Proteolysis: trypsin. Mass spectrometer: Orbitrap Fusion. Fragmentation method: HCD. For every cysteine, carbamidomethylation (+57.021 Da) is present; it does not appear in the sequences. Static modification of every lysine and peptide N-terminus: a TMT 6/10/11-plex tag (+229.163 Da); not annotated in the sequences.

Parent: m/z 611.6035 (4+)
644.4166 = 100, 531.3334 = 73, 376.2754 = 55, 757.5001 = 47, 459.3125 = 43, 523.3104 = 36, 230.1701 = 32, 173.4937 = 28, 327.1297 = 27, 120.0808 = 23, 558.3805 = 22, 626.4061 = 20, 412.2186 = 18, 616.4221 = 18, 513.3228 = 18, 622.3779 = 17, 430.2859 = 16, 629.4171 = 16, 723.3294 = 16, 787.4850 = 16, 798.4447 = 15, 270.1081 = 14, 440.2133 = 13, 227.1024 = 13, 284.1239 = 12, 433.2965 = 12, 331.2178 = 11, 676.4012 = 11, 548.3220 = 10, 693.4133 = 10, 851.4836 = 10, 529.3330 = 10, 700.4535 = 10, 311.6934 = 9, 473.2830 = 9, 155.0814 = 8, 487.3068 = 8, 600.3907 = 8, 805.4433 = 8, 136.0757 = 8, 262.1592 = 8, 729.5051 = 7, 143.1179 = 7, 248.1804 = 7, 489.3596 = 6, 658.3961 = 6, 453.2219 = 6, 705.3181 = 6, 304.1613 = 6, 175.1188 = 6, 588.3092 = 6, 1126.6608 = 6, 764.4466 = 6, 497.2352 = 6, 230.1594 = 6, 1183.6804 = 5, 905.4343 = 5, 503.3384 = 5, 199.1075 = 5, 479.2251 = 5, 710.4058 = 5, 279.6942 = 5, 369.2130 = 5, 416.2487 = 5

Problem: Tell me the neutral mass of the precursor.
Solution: 2442.385 Da, which is the difference m/z − 1.00728 multiplied by 4.

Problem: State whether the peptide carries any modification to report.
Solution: Yes. On the peptide: oxidation on M19.

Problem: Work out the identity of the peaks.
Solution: 376.2754 y1 +K; 523.3104 y2 +M(ox); 262.1592 y2^2+; 622.3779 y3 +V; 311.6934 y3^2+; 693.4133 y4 +A; 764.4466 y5 +A; 851.4836 y6 +S; 331.2178 b1 +T; 430.2859 b2 +V; 531.3334 b3 +T; 644.4166 b4 +L; 757.5001 b5 +I; 459.3125 y2-CH4SO; 230.1594 y2-CH4SO^2+; 558.3805 y3-CH4SO; 279.6942 y3-CH4SO^2+; 629.4171 y4-CH4SO; 700.4535 y5-CH4SO; 787.4850 y6-CH4SO; 1126.6608 y9-CH4SO; 1183.6804 y10-CH4SO; 513.3228 b3-H2O; 626.4061 b4-H2O; 503.3384 a3; 616.4221 a4; 729.5051 a5; 155.0814 int PG; 199.1075 int PE-CO; 227.1024 int PE; 270.1081 int PGD; 284.1239 int GPE; 327.1297 int PGDG; 440.2133 int PGDGI; 497.2352 int PGDGIG; 230.1701 intact tag

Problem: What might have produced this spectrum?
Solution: TVTLIPGDGIGPEISAAVM(ox)K (99%)
Likely interfering peptide: WLFETQPLDAINR/3 at m/z 611.33, with 175.1188 y1; 473.2830 y4; 529.3330 b2; 588.3092 y5; 676.4012 b3; 798.4447 y7; 805.4433 b4